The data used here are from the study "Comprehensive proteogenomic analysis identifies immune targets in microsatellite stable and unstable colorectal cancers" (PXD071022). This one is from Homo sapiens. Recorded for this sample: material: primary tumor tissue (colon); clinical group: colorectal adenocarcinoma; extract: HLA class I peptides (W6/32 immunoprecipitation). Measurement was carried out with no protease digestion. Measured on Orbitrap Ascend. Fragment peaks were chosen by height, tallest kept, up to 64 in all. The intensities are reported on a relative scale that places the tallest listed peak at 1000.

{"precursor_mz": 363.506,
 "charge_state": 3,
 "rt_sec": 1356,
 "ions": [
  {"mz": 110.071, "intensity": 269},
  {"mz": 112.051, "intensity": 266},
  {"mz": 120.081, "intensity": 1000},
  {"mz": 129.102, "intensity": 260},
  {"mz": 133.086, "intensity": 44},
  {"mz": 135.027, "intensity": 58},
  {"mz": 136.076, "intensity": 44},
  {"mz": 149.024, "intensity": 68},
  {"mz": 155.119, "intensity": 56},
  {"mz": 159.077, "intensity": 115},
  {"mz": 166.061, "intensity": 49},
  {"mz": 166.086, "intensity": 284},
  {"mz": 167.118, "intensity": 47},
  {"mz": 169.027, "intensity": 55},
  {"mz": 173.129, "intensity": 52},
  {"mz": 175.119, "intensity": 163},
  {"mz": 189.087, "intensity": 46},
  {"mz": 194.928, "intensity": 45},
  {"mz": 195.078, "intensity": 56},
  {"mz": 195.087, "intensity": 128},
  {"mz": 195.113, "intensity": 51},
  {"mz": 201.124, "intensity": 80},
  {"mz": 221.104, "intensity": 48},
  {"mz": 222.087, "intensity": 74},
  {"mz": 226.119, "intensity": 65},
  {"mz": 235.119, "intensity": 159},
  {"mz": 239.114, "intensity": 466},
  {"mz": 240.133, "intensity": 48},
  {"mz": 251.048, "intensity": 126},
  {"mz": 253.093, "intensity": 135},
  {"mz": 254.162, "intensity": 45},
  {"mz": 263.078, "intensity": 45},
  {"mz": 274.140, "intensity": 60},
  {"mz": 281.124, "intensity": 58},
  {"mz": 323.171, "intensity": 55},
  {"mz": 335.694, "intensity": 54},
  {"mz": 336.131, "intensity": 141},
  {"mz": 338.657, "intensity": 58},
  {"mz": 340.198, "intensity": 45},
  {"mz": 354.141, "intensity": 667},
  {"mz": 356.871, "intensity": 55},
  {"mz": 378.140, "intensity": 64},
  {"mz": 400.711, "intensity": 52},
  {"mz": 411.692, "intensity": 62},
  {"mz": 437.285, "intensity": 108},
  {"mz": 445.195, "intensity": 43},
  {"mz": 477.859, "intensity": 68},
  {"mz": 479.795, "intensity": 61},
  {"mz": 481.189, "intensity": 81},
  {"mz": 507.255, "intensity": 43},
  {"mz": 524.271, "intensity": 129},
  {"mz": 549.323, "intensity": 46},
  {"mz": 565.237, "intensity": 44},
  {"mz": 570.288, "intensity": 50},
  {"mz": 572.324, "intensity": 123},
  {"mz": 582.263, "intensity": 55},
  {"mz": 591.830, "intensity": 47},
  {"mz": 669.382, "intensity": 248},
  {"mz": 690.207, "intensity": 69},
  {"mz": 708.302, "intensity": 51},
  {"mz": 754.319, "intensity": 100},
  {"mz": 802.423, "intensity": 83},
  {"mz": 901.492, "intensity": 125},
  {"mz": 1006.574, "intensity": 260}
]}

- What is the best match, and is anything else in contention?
  THDPNKETF
Certainty: 0.99
Lower-ranked matches: none found

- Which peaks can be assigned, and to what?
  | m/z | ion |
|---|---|
| 120.081 | F immonium |
| 354.141 | b3 |
| 239.114 | b2 |
| 166.086 | y1 |
| 110.071 | H immonium |
| 336.131 | b3-H2O |
| 253.093 | int(HD) |
| 524.271 | y4 |
| 411.692 | b7(2+) |
| 338.657 | b6-NH3(2+) |
| 570.288 | int(PNKET) |
| 221.104 | b2-H2O |
| 340.198 | int(PNK) |
| 565.237 | b5 |

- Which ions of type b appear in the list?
  b2, b3, b5 and b7.